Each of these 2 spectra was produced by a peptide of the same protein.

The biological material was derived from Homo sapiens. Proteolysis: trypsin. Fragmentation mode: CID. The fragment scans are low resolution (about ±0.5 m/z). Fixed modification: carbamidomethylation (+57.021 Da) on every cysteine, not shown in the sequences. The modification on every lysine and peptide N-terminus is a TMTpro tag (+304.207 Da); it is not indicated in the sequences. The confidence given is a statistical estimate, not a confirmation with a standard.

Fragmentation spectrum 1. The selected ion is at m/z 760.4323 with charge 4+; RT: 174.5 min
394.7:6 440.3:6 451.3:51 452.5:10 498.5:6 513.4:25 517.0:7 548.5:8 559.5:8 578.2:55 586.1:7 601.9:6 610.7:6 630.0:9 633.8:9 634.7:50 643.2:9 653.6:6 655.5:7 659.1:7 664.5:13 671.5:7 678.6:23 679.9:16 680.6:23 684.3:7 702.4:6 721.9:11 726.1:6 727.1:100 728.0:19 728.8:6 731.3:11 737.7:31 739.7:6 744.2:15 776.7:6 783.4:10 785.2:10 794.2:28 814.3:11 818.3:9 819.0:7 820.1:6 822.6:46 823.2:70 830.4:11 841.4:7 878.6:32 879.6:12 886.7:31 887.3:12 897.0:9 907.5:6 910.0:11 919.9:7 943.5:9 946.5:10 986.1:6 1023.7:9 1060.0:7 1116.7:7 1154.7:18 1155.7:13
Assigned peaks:
727.1,b(10)++
451.3,y(1)
634.7,b(8)++
822.6,y(13)++
878.6,b(5)
737.7,y(11)++
886.7,y(14)++
794.2,y(12)++
678.6,y(3)
1154.7,b(7)
1155.7,b(7) isotope
664.5,b(3)
879.6,b(5) isotope
785.2,y(12)-H2O++
452.5,y(1) isotope
946.5,b(14)++
783.4,b(11)++
943.5,y(15)++
919.9,y(5)
Proposed sequence: TEETLFEIQGIDPIASAIQNLK, 99%

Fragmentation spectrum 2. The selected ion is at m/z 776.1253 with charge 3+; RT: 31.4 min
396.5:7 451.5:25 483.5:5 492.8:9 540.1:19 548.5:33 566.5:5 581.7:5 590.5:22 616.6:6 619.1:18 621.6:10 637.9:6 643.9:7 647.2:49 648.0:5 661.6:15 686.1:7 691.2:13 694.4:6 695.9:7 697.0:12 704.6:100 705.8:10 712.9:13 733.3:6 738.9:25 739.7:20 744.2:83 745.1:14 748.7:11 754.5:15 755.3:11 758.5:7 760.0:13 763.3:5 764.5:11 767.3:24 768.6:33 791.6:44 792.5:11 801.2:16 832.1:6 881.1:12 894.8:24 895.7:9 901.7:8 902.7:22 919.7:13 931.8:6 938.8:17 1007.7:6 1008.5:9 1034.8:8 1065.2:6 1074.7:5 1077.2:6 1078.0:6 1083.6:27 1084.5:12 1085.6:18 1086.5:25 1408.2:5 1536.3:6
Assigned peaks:
704.6,b(7)++
647.2,b(6)++
791.6,y(4)
768.6,b(8)++
738.9,y(10)++
451.5,y(1)
590.5,b(5)++
540.1,b(4)++
938.8,b(11)++
919.7,y(5)
881.1,b(10)++
792.5,y(4) isotope
1034.8,y(6)
396.5,y(4)++
694.4,y(3)
637.9,b(6)-H2O++
566.5,y(2)
483.5,b(3)++
Proposed sequence: KNNLTLDQPQDK, 99%

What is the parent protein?
TRAF family member-associated NF-kappa-B activator (TANK, Q92844).

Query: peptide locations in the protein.
KNNLTLDQPQDK (86-97), TEETLFEIQGIDPIASAIQNLK (283-304).

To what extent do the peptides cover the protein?
34 of 425 residues (8%).